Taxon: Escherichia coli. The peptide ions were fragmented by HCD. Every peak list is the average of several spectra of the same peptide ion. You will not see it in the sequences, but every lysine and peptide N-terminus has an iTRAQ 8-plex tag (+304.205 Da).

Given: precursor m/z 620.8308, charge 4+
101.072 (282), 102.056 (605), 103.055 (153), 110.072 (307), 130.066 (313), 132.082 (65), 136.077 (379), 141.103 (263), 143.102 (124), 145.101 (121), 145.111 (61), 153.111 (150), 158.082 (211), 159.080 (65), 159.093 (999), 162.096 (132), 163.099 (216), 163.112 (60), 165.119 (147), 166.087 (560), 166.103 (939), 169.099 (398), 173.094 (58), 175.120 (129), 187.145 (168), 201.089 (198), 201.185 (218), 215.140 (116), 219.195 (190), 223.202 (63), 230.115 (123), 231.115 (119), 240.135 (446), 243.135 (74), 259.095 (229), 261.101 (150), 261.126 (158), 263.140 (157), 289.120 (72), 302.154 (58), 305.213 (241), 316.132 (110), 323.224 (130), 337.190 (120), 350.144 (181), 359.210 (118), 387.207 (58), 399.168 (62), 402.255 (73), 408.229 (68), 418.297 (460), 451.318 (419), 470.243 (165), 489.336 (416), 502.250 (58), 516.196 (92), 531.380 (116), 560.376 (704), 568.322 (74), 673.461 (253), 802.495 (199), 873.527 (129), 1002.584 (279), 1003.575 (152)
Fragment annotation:
101.07,imm. Q
102.06,imm. E
159.09,imm. W
166.09,y1
240.14,internal APA
305.21,tag ion
337.19,internal PAPA
387.21,internal PAAF
408.23,internal PAPAA
418.30,b1
489.34,b2
560.38,b3
673.46,b4
802.50,b5
873.53,b6
1002.58,b7
1003.58,b7+i
Top hit: LAAIEAEWETQPAPAAFTLF (strong, 90%)
Molecular formula: C110[13C]7H174N25[15N]O33
Backbone bonds with an ion: 8 of 19
Taxon: Escherichia coli
Residues the ladder does not order: W8-L19